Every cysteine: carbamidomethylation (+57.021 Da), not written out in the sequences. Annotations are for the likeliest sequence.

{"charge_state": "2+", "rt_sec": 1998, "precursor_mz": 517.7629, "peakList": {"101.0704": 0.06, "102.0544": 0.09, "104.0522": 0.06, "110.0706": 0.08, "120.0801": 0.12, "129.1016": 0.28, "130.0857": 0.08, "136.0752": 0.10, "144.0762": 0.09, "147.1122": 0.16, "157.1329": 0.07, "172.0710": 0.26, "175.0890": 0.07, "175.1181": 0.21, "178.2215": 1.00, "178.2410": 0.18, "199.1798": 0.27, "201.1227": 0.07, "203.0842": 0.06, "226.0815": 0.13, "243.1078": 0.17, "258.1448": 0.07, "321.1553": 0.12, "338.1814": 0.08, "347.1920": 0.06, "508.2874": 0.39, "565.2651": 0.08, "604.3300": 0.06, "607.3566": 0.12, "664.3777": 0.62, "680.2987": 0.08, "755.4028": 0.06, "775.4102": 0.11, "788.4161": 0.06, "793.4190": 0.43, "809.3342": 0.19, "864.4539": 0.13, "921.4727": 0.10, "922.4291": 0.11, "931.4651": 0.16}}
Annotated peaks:
y1 +K: 147.1122
y5: 604.3300
b2 +MA: 203.0842
y1-H2O: 129.1016
y1-NH3: 130.0857
a2: 175.0890
imm(Q): 101.0704
imm(E): 102.0544
imm(M): 104.0522
Match: MAVELEQSK (90%)
Formula: C43H75N11O16S
Calculated mass: 1033.5114 Da
Bond coverage: 3 of 8
Stretches of unproven order: M1-A2, V3-E4, L5-S8

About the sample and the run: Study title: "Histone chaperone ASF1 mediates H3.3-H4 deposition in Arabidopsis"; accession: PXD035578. The analysed material came from Arabidopsis thaliana. The sample: strain: Col-0; method: IP-MS, 140 min gradient, Orbitrap. The digesting enzyme was trypsin. Tandem mass spectra were obtained by HCD.